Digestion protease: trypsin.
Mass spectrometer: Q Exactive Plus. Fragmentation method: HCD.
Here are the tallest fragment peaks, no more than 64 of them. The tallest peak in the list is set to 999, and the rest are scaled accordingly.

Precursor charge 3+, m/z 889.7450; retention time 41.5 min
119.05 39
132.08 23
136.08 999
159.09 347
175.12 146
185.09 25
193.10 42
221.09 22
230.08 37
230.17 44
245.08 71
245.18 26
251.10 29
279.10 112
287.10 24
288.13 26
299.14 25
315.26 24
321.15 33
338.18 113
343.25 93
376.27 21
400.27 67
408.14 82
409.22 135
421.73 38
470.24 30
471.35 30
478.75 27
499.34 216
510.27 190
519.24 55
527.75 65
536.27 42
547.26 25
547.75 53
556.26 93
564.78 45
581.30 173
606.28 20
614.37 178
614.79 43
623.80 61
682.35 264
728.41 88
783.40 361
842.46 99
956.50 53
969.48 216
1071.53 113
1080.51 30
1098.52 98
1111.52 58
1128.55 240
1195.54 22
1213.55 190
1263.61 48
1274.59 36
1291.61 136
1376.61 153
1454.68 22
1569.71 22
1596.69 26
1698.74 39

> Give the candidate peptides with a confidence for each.
(tmt)-IGVDNNNDGYYDEWTTATAYR
Estimated confidence: firm, 99%

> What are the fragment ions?
immonium Y at 136.08, y7 at 783.40, immonium W at 159.09, y6 at 682.35, b9 at 1128.55, y8 at 969.48, b3 at 499.34, y4 at 510.27, y10 at 1213.55, b4 at 614.37, y5 at 581.30, y11 at 1376.61, y1 at 175.12, b10 at 1291.61, y3 at 409.22, y2 at 338.18, b8 at 1071.53, internal YD at 279.10, b6 at 842.46, y9 at 1098.52, b1 at 343.25, b5 at 728.41, internal YDE at 408.14, internal DE at 245.08, b2 at 400.27, b9-NH3 at 1111.52, b7 at 956.50, a10 at 1263.61, tag ion at 230.17, internal GY-CO at 193.10, b13 at 1698.74, internal DN at 230.08, b10-NH3 at 1274.59, y2-NH3 at 321.15, y9-H2O at 1080.51, a3 at 471.35, internal YD-CO at 251.10, internal WT at 288.13, y13 at 1596.69, a1 at 315.26, internal NDG at 287.10, y10-H2O at 1195.54, b11 at 1454.68, b12 at 1569.71, internal GY at 221.09

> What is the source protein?
Glycine zipper domain-containing protein (DQK91_13660, A0A6P1ZDX4), residues 129 to 149.

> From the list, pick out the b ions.
b1, b2, b3, b4, b5, b6, b7, b8, b9, b10, b11, b12 and b13.